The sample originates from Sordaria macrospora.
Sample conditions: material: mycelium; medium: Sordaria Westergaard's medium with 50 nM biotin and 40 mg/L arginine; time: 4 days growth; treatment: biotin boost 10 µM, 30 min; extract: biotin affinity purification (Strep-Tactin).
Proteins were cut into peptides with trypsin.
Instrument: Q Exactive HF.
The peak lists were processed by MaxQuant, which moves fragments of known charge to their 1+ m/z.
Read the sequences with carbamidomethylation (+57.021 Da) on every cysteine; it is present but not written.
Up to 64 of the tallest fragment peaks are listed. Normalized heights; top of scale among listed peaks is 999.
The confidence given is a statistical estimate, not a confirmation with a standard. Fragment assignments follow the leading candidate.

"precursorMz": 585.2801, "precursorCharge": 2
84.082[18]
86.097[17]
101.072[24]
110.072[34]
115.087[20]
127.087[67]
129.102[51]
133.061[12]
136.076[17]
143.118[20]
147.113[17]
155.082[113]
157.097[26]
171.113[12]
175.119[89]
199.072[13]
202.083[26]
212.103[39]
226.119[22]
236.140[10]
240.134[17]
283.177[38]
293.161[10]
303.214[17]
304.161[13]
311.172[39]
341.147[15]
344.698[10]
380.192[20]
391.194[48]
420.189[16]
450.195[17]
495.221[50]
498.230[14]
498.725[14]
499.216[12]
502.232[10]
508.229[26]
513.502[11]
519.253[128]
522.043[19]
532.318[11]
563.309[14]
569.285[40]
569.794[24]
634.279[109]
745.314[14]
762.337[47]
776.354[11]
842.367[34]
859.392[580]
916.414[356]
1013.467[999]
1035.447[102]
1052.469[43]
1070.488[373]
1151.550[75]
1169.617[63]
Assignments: [(101.072, "imm(Q)"), (127.087, "int GP-CO"), (129.102, "a2"), (155.082, "int GP"), (157.097, "b2"), (175.119, "y1"), (212.103, "int GPG"), (226.119, "int PQ"), (236.140, "b3-H2O"), (283.177, "a4"), (293.161, "b4-H2O"), (304.161, "y2"), (311.172, "b4"), (341.147, "int PQD"), (380.192, "int PGPQ"), (391.194, "y3"), (450.195, "y8-NH3++"), (495.221, "int PGPQD"), (498.230, "y9-H2O++"), (498.725, "y9-NH3++"), (519.253, "y4"), (634.279, "y5"), (745.314, "y6-NH3"), (762.337, "y6"), (842.367, "y7-NH3"), (859.392, "y7"), (916.414, "y8"), (1013.467, "y9"), (1052.469, "y10-H2O"), (1070.488, "y10")]
Candidates: {"VGPGPQDQSER": 0.99}
Calculated mass: 1168.5473 Da
Bond coverage: 10 of 10
From protein: Coronin (SMACR_02227, A0A8S8ZN49)
Species: Sordaria macrospora
Order not fixed by the main ion series: none